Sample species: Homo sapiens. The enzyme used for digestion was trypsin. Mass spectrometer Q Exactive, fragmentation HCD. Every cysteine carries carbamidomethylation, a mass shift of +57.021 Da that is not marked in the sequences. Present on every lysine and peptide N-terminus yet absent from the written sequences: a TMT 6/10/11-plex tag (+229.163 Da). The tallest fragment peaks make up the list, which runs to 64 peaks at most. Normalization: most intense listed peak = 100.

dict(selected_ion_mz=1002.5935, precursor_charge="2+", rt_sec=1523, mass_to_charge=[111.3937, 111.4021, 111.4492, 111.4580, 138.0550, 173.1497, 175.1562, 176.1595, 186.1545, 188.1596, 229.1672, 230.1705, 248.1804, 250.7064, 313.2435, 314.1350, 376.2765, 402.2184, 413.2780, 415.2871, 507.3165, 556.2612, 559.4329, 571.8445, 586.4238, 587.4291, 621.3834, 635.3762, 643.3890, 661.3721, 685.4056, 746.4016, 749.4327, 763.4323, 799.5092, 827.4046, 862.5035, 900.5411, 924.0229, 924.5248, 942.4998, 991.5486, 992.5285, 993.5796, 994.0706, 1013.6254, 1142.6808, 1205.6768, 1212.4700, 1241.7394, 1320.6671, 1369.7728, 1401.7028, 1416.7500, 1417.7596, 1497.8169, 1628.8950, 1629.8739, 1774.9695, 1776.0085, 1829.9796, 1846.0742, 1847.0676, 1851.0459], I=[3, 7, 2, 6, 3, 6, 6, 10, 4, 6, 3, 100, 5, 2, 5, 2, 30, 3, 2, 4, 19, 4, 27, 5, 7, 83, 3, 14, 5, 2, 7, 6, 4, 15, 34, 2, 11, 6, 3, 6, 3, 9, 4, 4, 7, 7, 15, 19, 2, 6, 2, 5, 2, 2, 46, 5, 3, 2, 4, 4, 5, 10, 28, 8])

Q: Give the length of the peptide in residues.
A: It has 11 residues.

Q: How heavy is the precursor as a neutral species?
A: A neutral mass of 2003.172 Da follows from (m/z − 1.00728) × 2.

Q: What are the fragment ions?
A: 230.1705 is whole tag, 314.1350 is int PDT, 376.2765 is y1, 507.3165 is y2, 556.2612 is int PDTIE, 559.4329 is a1, 571.8445 is b6^2, 587.4291 is b1, 621.3834 is b7^2, 635.3762 is y3, 685.4056 is b8^2, 746.4016 is y4-NH3, 749.4327 is b9^2, 763.4323 is y4, 799.5092 is b3, 862.5035 is y5, 991.5486 is y6, 993.5796 is precursor-H2O^2, 994.0706 is precursor-NH3^2, 1142.6808 is b6, 1205.6768 is y8, 1241.7394 is b7, 1417.7596 is y10, 1628.8950 is b10

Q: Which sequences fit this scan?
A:
1. KPDTIEVQQMK [very high]

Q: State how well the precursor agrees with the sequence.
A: The calculated m/z is 1002.5920, so the error is +1.5 ppm.

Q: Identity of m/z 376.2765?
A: Identity of m/z 376.2765: y1 - the last residue (K), charge 1+.

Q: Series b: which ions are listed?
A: b1, b3, b6, b7, b8, b9 and b10.

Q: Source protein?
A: Moesin (MSN, P26038), residues 296 to 306; number of other genes with the same peptide: 2.